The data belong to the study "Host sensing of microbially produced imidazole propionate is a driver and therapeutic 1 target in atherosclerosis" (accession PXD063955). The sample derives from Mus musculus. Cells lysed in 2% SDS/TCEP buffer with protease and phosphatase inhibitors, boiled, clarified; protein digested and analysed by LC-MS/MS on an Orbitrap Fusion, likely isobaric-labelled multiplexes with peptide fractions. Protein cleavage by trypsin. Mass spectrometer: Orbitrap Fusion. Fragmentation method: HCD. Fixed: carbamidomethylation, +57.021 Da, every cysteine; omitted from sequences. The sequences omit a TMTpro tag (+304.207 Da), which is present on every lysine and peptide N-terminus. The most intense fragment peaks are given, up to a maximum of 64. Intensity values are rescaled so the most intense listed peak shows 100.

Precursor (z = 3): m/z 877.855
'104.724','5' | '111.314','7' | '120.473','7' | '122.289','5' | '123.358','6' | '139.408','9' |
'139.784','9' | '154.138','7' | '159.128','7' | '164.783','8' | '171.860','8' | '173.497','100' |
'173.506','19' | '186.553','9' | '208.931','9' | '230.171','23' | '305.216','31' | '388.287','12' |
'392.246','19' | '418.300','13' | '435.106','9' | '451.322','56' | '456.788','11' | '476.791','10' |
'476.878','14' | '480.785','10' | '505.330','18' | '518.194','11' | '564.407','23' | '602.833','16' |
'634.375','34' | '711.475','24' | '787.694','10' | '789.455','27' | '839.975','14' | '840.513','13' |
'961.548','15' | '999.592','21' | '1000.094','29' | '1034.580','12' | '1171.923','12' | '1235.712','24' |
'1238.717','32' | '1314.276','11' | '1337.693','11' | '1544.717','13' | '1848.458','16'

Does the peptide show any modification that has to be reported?
No, there is none to report.

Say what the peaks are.
y1 +K	451.32
y2 +L	564.41
y3 +F	711.48
y4 +E	840.51
y12^2	999.59
b1 +S	392.25
b2 +I	505.33
b3 +E	634.38
b9^2	789.46
b10^2 +T	839.98
b13^2 +LEF	1034.58
tag ion	305.22
y12^2 M+1	1000.09

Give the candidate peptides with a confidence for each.
SIEPGLKEDTLEFLK (0.99)

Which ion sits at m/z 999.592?
Peak at m/z 999.592, assigned y12^2: the last 12 residues (PGLKEDTLEFLK), charge 2+.

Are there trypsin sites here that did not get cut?
Yes: after K7 (1 in all).

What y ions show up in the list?
y1, y2, y3, y4 and y12.

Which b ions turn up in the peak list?
b1, b2, b3, b9, b10 and b13.